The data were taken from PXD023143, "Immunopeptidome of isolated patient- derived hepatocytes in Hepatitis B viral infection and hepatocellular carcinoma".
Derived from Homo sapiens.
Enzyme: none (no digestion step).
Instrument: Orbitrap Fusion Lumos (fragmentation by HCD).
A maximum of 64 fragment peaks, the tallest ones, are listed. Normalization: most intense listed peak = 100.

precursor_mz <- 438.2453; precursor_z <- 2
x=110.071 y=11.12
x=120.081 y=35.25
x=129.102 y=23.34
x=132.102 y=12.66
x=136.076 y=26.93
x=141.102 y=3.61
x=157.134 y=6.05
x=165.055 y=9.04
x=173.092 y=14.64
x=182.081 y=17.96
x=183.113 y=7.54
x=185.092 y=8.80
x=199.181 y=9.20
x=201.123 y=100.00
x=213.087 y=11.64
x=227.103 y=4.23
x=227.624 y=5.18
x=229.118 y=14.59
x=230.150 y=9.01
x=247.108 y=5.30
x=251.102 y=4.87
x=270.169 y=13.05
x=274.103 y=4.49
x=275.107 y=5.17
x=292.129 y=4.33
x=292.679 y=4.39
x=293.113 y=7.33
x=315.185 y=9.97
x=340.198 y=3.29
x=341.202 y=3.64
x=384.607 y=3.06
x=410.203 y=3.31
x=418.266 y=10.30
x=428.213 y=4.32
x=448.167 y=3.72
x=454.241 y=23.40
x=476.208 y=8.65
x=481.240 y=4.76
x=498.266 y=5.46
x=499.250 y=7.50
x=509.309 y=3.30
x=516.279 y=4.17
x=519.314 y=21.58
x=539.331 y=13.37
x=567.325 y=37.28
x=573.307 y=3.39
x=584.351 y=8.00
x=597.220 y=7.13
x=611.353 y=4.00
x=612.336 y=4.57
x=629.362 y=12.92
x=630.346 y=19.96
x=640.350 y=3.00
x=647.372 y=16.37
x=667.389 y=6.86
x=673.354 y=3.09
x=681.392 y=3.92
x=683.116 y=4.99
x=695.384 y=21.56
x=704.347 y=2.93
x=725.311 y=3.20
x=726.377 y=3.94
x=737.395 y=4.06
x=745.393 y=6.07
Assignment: VEQTAKSL
Probability: 65%
Also possible: DLQTKSAL (confidence 25%)
Precursor neutral mass: 874.476 Da
Peaks accounted for under the best match: y(1) = 132.102, a(2) = 201.123, b(2) = 229.118, y(6)-H2O++ = 315.185, y(4) = 418.266, y(5) = 519.314, y(6)-H2O = 629.362, y(6)-NH3 = 630.346, y(6) = 647.372, b(7)-H2O = 726.377